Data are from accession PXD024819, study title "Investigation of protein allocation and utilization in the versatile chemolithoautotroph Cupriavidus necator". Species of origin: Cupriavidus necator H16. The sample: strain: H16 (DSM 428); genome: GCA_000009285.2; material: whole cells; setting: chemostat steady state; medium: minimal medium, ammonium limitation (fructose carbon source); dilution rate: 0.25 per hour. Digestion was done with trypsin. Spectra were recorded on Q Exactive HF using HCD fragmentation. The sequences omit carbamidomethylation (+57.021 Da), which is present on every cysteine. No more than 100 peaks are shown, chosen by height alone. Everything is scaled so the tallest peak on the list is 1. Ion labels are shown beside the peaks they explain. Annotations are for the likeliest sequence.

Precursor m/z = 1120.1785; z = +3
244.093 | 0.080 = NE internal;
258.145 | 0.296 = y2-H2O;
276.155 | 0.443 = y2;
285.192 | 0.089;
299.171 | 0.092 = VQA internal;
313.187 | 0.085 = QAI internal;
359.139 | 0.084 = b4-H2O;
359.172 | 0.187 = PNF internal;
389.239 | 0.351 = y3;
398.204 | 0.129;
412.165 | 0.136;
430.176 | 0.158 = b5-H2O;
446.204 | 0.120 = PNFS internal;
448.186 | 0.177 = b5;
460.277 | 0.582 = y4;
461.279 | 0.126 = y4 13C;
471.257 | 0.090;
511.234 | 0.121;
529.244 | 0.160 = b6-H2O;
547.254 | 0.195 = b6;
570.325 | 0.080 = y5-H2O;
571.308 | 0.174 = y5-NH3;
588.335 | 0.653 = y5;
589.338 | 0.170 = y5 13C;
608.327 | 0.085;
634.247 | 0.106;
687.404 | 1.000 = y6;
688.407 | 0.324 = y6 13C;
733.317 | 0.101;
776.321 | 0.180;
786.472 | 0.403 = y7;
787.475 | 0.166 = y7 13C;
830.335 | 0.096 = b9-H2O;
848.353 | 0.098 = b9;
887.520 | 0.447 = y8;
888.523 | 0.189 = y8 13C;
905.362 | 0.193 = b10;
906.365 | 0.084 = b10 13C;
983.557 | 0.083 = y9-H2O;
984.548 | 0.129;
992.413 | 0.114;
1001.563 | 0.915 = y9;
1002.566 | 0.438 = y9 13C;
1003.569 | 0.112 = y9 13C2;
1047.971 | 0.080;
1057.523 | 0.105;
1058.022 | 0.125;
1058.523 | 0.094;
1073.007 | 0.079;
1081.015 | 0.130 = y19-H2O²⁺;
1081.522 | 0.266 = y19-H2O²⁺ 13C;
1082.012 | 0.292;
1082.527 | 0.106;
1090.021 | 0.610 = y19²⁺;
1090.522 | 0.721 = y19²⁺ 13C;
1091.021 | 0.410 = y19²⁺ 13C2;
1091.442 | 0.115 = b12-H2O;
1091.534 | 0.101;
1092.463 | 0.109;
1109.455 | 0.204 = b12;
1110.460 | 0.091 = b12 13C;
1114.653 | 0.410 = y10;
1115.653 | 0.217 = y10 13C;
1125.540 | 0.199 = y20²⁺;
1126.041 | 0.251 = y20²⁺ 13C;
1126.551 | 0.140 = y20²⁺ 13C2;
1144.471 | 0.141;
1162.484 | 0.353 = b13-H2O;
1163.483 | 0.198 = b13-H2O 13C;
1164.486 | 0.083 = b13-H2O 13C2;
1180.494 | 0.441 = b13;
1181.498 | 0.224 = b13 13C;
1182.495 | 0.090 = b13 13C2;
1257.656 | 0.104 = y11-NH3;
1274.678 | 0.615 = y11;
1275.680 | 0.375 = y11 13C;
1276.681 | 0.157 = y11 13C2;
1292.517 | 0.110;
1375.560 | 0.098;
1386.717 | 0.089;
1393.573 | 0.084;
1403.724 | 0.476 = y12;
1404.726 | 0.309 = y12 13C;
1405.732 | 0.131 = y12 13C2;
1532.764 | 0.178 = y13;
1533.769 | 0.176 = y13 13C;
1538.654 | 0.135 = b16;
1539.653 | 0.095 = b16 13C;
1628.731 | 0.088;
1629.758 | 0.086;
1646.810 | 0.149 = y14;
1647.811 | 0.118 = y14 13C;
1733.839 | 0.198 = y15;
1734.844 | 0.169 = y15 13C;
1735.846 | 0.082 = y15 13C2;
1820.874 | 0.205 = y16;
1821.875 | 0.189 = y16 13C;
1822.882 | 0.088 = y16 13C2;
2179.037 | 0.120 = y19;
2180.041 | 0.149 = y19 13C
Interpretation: GMSTAVGDEGGFAPNFSSNEECLNTVVQAIEK
Confidence: confident
Modified residues: only the fixed ones; Elemental formula: C141H220N38O53S2; Intensity explained: 86%; Bond coverage: 21 of 31; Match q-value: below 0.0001; From protein: Enolase (eno, Q0KCE2); Residues: 197-228; Protein's organism: Cupriavidus necator; Order not shown by the fragments: G1-A5, G7-E9, G11-F12, P14-F16, E31-K32